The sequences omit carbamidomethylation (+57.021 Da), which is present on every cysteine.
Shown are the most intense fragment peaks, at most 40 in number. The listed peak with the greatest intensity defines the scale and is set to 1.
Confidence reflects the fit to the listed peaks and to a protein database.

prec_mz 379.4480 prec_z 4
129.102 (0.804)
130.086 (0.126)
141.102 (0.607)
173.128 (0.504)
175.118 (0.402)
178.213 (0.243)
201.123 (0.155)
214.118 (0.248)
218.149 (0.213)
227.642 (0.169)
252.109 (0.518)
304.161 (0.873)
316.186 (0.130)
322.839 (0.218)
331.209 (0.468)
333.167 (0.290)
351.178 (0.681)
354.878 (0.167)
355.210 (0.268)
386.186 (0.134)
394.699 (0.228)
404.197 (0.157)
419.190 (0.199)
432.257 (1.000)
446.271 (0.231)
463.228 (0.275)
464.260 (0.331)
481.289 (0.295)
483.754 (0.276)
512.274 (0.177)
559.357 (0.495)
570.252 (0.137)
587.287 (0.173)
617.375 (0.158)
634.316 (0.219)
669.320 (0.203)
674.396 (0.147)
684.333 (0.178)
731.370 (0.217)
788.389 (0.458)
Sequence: VK(gg)TFHGPSKDER (prob. 99%)
Modified residues: a diglycine remnant of ubiquitin on K2
Molecular formula: C65H103N21O21
Error: -0.6 ppm
Matched intensity: 25%
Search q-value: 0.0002
Organism: Homo sapiens
Stretches of unproven order: V1-K2, T3-F4, S8-K9
Assignments: y1 at 175.118, y2 at 304.161, y3 at 419.190, y5 at 634.316, y6 at 731.370, y7 at 788.389, y7²⁺ at 394.699, y8²⁺ at 463.228, y10²⁺ at 587.287, y7-NH3²⁺ at 386.186

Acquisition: organism=Homo sapiens. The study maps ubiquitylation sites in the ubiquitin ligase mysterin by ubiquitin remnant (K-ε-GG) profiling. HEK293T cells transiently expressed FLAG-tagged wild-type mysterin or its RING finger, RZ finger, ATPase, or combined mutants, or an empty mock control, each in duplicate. Experimental condition: strain: HEK293T; material: cells; genotype: mysterin RING finger mutant (H4014N) overexpression; extract: K-ε-GG ubiquitin remnant peptide enrichment. The proteins had been digested by trypsin. Recorded with HCD fragmentation (instrument: Orbitrap Fusion Lumos).